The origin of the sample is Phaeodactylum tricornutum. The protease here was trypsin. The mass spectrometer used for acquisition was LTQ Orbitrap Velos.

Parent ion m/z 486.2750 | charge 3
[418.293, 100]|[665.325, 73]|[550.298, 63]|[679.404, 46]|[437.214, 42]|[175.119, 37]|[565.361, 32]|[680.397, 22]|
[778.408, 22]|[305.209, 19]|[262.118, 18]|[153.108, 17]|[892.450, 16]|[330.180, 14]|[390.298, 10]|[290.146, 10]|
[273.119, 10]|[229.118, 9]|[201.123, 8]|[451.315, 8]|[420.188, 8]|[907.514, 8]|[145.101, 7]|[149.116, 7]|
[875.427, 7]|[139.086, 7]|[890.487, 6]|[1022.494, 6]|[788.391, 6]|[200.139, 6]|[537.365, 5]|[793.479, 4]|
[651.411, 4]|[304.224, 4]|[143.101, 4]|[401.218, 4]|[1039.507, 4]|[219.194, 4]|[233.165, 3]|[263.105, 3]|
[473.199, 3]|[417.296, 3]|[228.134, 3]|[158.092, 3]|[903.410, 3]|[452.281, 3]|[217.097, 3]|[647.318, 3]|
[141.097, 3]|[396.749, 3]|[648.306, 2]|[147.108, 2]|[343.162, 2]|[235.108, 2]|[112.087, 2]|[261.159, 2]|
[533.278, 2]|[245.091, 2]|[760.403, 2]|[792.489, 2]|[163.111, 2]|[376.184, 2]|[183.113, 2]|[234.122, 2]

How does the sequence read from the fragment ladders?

Precursor at m/z 486.2750 and 3+, hence neutral mass 1455.803 Da.

Start at 19.018 (water plus a proton) and follow the y series from the C-terminus:
y1 175.119: +156.101 = R
y2 290.146: +115.027 = D
y3 437.214: +147.068 = F
y4 550.298: +113.084 = L/I
y5 665.325: +115.027 = D
y6 778.408: +113.083 = L/I
y7 892.450: +114.042 = N
y8 1039.507: +147.057 = F
From the final y ion to the whole peptide (MH+): 417.30 = L/I with the terminal +304.21

b ladder, read from the N-terminal end, beginning with a proton (1.007):
b1 418.293: +417.286 = L/I with the terminal +304.21
b2 565.361: +147.068 = F
b3 679.404: +114.043 = N
b4 792.489: +113.085 = L/I
b5 907.514: +115.025 = D

With a calculated mass of 1455.803 Da, (+304.21)-IFNLDLFDR is the matched peptide. The mass differences alone cannot distinguish L from I.

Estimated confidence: confident
Annotation: immonium R-NH3 at 112.087 | y1-NH3 at 158.092 | y1 at 175.119 | int(NL-CO) at 200.139 | int(LD-CO) at 201.123 | int(NL) at 228.134 | int(LD) at 229.118 | int(LF-CO) at 233.165 | int(FN-CO) at 234.122 | int(LF) at 261.159 | int(FN) at 262.118 | y2-NH3 at 273.119 | y2 at 290.146 | int(NLD) at 343.162 | int(DLF) at 376.184 | a1 at 390.298 | b1 at 418.293 | y3-NH3 at 420.188 | y3 at 437.214 | y4-NH3 at 533.278 | a2 at 537.365 | y4 at 550.298 | b2 at 565.361 | y5-H2O at 647.318 | y5-NH3 at 648.306 | a3 at 651.411 | y5 at 665.325 | b3 at 679.404 | y6-H2O at 760.403 | y6 at 778.408 | b4 at 792.489 | y7-NH3 at 875.427 | b5-NH3 at 890.487 | y7 at 892.450 | b5 at 907.514 | y8-NH3 at 1022.494 | y8 at 1039.507